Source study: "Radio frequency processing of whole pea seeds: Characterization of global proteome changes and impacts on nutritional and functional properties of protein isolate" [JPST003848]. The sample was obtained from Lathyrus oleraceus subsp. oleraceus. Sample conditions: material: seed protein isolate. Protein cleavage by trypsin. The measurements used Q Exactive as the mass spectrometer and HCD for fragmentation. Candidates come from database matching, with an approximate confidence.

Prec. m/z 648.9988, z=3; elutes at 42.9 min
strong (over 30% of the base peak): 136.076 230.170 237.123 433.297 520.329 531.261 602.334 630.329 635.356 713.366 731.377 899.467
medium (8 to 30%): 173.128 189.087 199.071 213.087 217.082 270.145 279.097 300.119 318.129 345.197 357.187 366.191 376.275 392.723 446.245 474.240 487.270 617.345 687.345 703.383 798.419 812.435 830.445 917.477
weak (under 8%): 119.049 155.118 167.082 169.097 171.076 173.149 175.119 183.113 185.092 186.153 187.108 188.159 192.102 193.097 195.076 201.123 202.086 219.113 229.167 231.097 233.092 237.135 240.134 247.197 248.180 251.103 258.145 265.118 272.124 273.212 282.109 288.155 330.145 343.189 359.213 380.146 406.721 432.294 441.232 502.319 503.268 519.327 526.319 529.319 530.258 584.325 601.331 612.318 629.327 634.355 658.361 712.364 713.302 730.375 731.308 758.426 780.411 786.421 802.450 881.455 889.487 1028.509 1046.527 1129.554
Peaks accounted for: 520.33 (y3); 731.38 (b5); 630.33 (b4); 531.26 (b3); 136.08 (imm Y); 635.36 (y4); 713.37 (b5-H2O); 230.17 (whole tag); 433.30 (y2); 602.33 (a4); 237.12 (TY-CO internal); 899.47 (y6); 474.24 (b2); 830.45 (b6); 798.42 (y5); 345.20 (b1); 217.08 (SE internal); 300.12 (SET-H2O internal); 376.28 (y1); 270.15 (TVS-H2O internal); 812.44 (b6-H2O); 173.13 (VT-CO internal); 189.09 (SE-CO internal); 703.38 (a5); 917.48 (b7); 617.35 (y4-H2O); 213.09 (ET-H2O internal); 199.07 (SE-H2O internal); 446.25 (a2); 279.10 (YD internal); 318.13 (SET internal); 802.45 (a6); 265.12 (TY internal); 169.10 (VS-H2O internal); 1129.55 (b9-H2O); 201.12 (VT internal); 1046.53 (b8); 187.11 (VS internal); 503.27 (a3); 1028.51 (y7); 380.15 (TYD internal); 251.10 (YD-CO internal); 441.23 (y6-H2O++); 780.41 (y5-H2O); 231.10 (ET internal); 183.11 (VT-H2O internal); 240.13 (GVT-H2O internal); 881.46 (y6-H2O); 288.16 (TVS internal); 258.15 (GVT internal); 889.49 (a7); 502.32 (y3-H2O); 612.32 (b4-H2O)
Best match: [+229.1629]-DEGVTVSETYDSGK[+229.1629] (high, 99%)
Modifications: a TMT 6/10/11-plex tag on the N-terminus and a TMT 6/10/11-plex tag on K14
Elemental formula: C77[13C]8H135N17[15N]2O32
Calculated mass: 1943.9730 Da
Precursor error: +0.8 ppm
Matched intensity: 86%
Bond coverage: 13 of 13
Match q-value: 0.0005
Organism: Pisum sativum
Order not shown by the fragments: none